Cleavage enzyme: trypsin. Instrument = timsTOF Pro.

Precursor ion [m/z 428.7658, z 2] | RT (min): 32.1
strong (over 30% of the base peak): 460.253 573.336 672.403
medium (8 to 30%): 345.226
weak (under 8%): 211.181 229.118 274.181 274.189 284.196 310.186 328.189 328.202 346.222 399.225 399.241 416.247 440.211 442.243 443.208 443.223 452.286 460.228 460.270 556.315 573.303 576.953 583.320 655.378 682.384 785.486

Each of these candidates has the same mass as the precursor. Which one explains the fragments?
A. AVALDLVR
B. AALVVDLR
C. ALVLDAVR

Result: C, ALVLDAVR. b and y ion matches: 2 for A, 1 for B and 7 for C.

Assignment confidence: 99%
Matched peaks: 274.189 (y(2)+); 345.226 (y(3)+); 460.253 (y(4)+); 573.336 (y(5)+); 672.403 (y(6)+); 785.486 (y(7)+); 284.196 (b(3)+); 328.202 (y(3)-NH3+); 442.243 (y(4)-H2O+); 443.223 (y(4)-NH3+); 556.315 (y(5)-NH3+); 655.378 (y(6)-NH3+); 328.189 (y(6)-NH3++); 229.118 (int LD); 399.225 (int VLDA)